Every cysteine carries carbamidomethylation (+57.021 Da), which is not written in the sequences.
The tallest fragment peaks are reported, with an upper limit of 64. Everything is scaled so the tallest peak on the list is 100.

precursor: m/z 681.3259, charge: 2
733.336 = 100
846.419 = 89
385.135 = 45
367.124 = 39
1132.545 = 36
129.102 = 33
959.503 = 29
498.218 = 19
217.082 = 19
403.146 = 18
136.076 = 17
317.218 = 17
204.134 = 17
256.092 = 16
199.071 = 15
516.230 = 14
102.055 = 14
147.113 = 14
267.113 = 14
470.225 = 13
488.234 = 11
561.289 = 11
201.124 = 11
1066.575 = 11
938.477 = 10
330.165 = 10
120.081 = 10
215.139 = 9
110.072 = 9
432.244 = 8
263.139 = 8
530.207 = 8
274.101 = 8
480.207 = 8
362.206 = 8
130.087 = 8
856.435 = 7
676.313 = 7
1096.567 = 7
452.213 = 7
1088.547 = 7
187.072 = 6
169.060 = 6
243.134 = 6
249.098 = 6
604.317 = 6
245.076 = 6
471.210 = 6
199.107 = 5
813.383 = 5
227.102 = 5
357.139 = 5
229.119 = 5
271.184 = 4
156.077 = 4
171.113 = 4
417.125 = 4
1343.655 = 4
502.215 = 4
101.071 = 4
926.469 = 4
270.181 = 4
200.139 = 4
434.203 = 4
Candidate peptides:
1. EGSEIIGDEDLGK (confidence 99%)
PTMs: none | Molecular formula: C56H92N14O25 | Monoisotopic mass: 1360.6358 Da | Precursor error: +1.1 ppm | Explained intensity: 67% | Bonds covered: 11 of 12 | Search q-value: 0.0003 | Precursor neutral mass: 1360.637 Da | Order not fixed by the main ion series: E1-G2
Fragment ions: a1 (102.055) | y1-18 (129.102) | y1-17 (130.087) | y1 (147.113) | b2-18 (169.060) | int IG (171.113) | b2 (187.072) | int SE-18 (199.071) | int DL-28 (201.124) | y2 (204.134) | int EI-28 (215.139) | int SE (217.082) | int DL (229.119) | int EI (243.134) | int DE (245.076) | b3-18 (256.092) | b3 (274.101) | y3 (317.218) | int SEI (330.165) | b4-18 (385.135) | b4 (403.146) | int GDED (417.125) | y4 (432.244) | a5 (488.234) | b5-18 (498.218) | b5 (516.230) | y5 (561.289) | y6 (676.313) | y7 (733.336) | y8 (846.419) | y9 (959.503) | y10 (1088.547)

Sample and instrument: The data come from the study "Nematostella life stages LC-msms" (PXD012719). Sample source (organism): Nematostella vectensis. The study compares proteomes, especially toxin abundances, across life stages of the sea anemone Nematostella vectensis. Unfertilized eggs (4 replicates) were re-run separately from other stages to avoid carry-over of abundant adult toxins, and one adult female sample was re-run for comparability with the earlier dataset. Protease: trypsin. Instrument: Q Exactive. These are deconvoluted peaks, so an ion of higher charge, the precursor included, can appear at its 1+ m/z.